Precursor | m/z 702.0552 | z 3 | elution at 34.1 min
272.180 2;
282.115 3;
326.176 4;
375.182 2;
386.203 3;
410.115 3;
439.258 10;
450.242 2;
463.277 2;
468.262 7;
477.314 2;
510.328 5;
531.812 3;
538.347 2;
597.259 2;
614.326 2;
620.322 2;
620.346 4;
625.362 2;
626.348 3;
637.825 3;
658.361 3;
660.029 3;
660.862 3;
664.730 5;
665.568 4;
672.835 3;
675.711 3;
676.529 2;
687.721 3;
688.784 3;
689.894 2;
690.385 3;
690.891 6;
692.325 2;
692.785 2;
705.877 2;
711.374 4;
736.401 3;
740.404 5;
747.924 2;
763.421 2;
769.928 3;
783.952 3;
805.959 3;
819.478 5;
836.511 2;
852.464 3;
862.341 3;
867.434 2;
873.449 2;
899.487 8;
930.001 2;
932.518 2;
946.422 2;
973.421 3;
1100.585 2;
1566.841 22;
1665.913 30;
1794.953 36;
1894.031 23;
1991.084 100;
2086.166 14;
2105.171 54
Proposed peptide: IPVEVSTPSDRGSLVVPSHK (prob. 0.90)
Formula: C92H154N26O30
Mass error: +5.4 ppm
Cleavages seen: 7 of 19
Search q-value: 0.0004
From protein: Ferredoxin C 2, chloroplastic (FDC2, Q9C7Y4)
Neutral mass: 2103.144 Da
Residues the ladder does not order: T7-V16, P17-K20
Fragment matches:
ion	m/z
y19	1991.084
y17	1794.953
y16	1665.913
y18	1894.031
y15	1566.841
b4	439.258
y4	468.262
y14^2	740.404
internal-PVE	326.176
b14-NH3^2	711.374
y10-NH3^2	531.812
b6	625.362

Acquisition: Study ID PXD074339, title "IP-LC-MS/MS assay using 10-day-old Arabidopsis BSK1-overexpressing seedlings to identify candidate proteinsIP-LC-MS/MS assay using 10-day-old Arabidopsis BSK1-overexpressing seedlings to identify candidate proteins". This sample is of Arabidopsis thaliana origin. Conditions of this sample: material: seedlings; time: 10 days; extract: anti-GFP immunoprecipitation. enzyme=trypsin. MS/MS on timsTOF Pro, fragmentation by CID.